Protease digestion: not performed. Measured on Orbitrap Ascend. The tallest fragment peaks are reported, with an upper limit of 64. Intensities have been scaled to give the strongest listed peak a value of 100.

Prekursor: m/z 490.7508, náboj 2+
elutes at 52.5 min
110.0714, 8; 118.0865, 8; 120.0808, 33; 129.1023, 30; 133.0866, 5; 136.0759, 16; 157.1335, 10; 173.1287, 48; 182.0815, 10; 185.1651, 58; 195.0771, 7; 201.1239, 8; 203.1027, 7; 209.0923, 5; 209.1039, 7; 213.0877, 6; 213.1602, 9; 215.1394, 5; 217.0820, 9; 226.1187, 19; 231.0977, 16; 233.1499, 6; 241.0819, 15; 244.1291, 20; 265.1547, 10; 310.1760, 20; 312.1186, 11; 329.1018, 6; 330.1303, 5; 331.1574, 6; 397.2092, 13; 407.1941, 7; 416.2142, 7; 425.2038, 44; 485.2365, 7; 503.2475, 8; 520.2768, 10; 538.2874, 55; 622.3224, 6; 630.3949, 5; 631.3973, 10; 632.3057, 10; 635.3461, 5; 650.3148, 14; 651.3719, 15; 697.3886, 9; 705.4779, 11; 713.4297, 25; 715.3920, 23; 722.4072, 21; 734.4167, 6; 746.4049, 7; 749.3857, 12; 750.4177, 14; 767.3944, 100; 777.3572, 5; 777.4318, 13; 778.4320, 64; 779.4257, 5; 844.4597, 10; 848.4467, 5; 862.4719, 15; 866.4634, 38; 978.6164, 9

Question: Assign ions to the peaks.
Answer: 136.0759 [imm Y], 182.0815 [y1], 231.0977 [a2], 241.0819 [b2-H2O], 310.1760 [y2], 312.1186 [b3-H2O], 330.1303 [b3], 407.1941 [y3-H2O], 425.2038 [y3], 520.2768 [y4-H2O], 538.2874 [y4], 651.3719 [y5], 722.4072 [y6]

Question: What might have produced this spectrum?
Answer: EEAIIDKY
Estimated confidence: 99%
Other possibilities: none close

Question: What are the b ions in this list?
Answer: b3.

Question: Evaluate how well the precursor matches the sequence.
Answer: Since the calculated m/z is 490.7504, the error works out to +0.8 ppm.

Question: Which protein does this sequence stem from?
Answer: All-trans-retinol 13,14-reductase (RETSAT, Q6NUM9), residues 187 to 194.